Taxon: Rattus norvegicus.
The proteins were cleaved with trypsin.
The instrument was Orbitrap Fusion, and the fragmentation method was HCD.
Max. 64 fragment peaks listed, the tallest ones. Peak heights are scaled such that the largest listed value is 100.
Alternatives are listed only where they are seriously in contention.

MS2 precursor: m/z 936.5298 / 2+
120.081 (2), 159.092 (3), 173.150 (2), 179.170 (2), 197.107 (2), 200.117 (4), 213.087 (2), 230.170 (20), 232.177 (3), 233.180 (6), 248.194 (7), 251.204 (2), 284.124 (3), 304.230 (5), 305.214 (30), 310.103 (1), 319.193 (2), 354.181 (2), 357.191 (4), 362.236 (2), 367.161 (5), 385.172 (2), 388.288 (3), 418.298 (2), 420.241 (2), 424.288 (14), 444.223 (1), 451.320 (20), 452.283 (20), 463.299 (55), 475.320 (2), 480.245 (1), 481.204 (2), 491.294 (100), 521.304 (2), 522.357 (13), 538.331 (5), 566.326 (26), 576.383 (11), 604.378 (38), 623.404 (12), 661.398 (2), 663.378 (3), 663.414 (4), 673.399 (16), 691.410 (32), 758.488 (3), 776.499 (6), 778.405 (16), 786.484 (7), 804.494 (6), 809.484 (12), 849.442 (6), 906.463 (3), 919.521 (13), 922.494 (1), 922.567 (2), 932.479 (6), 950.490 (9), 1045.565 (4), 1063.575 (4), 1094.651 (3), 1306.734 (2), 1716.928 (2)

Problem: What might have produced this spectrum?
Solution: (tmtpro)-FNPDATIWTAK(tmtpro), 99%

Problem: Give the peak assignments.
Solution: 451.320 y1; 522.357 y2; 623.404 y3; 809.484 y4; 922.567 y5; 1094.651 y7; 1306.734 y9; 452.283 b1; 566.326 b2; 663.378 b3; 778.405 b4; 849.442 b5; 950.490 b6; 1063.575 b7; 932.479 b6-H2O; 1045.565 b7-H2O; 424.288 a1; 538.331 a2; 922.494 a6; 284.124 int(PDA); 385.172 int(PDAT); 120.081 F immonium; 159.092 W immonium; 305.214 intact tag

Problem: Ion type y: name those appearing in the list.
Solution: y1, y2, y3, y4, y5, y7 and y9.

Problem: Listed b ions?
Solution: b1, b2, b3, b4, b5, b6 and b7.